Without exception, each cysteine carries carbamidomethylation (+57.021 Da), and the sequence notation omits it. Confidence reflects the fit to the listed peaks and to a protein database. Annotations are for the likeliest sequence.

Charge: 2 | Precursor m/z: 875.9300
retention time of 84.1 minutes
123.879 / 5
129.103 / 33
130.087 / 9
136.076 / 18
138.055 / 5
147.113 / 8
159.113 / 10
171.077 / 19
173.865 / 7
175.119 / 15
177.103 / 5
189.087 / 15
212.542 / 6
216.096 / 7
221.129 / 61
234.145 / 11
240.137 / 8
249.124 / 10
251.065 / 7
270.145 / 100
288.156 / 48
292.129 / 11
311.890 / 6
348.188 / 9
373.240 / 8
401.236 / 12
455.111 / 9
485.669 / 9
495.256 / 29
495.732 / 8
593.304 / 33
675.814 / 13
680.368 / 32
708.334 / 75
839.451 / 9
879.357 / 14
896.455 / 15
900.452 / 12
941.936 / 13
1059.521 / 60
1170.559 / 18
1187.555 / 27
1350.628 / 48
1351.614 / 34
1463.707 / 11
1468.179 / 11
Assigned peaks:
mz,ion
147.11,y_1
234.15,y_2
348.19,y_3
495.26,y_4
680.37,y_6
896.46,y_8
1059.52,y_9
1187.56,y_10
1350.63,y_11
675.81,y_11^2
1463.71,y_12
189.09,b_2
288.16,b_3
401.24,b_4
129.10,y_1-H2O
130.09,y_1-NH3
1170.56,y_10-NH3
171.08,b_2-H2O
270.15,b_3-H2O
292.13,internal YQ
136.08,imm Y
Proposed peptide: TSVLYQYTDGKFNSK, probability 90%
Modified residues: none
Calculated mass: 1749.8574 Da
Mass error: -6.8 ppm
Protein: Ras-related protein Rab-27A (RAB27A, P51159)
Position in protein: 23-37
Taxon: Homo sapiens
Stretches of unproven order: T1-S2, T8-D9, G10-K11

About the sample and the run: The sample material stems from Homo sapiens. Recorded for this sample: material: colon mucosa biopsy (sigmoid); clinical group: healthy control; method: nanoLC C18, Q Exactive Plus, positive DDA, label-free. Cleaved with trypsin. Fragmented using HCD.